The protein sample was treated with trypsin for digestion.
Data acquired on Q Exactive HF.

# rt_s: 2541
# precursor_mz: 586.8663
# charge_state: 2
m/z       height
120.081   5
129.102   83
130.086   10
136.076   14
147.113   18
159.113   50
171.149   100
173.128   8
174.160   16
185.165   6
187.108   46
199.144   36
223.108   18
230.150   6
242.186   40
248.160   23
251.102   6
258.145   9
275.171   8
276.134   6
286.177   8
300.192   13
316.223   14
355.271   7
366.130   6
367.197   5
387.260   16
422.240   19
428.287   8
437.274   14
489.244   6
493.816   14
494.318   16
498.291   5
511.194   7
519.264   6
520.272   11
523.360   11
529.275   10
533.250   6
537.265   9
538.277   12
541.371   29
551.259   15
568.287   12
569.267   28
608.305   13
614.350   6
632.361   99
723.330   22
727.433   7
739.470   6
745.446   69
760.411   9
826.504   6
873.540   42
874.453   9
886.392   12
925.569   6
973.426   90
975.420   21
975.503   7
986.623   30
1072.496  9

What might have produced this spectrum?
- SVLKLPTSVTK, probability 0.99

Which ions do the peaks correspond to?
y1-H2O: 129.10
y1-NH3: 130.09
y1: 147.11
a2: 159.11
b2: 187.11
y2-H2O: 230.15
internal LK: 242.19
y2: 248.16
b3: 300.19
internal LKL: 355.27
b4: 428.29
y8²⁺: 437.27
y9²⁺: 493.82
y9²⁺ 13C: 494.32
b5-H2O: 523.36
b5: 541.37
y6-H2O: 614.35
y6: 632.36
y7-H2O: 727.43
b7: 739.47
y7: 745.45
b8: 826.50
y8: 873.54
b9: 925.57
y9: 986.62

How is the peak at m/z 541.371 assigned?
m/z 541.371 is labelled b5, which refers to the first 5 residues (SVLKL), charge 1+.

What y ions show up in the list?
y1, y2, y6, y7, y8 and y9.